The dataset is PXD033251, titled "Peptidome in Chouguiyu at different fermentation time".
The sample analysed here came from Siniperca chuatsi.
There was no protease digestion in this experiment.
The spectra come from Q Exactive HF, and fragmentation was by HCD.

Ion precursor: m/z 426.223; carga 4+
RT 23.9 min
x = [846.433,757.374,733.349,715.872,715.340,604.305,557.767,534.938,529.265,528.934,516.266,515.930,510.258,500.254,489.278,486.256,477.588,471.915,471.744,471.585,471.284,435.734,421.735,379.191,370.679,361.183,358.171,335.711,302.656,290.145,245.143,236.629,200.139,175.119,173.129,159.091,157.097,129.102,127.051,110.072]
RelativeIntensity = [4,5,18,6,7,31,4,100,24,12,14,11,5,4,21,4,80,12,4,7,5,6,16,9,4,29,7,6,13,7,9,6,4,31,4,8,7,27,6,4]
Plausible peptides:
1. VGDWRKNIEDKADR	0.99
PTMs: none
Cleavages seen: 10 of 13
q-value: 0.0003
Protein: Troponin I (B9VJM2)
Peak identities: 534.938 y13+++ | 477.588 y11+++ | 175.119 y1 | 604.305 y5 | 361.183 y3 | 129.102 a2 | 489.278 y4 | 733.349 y6 | 516.266 y12+++ iso1 | 302.656 y5++ | 515.930 y12+++ | 245.143 y4++ | 159.091 immonium W | 157.097 b2 | 358.171 y6-H2O++ | 715.340 y6-H2O | 471.585 b12+++ | 290.145 y2 | 715.872 y11++ | 236.629 y4-NH3++ | 471.284 int. WRK | 200.139 int. KA | 486.256 int. IEDK | 846.433 y7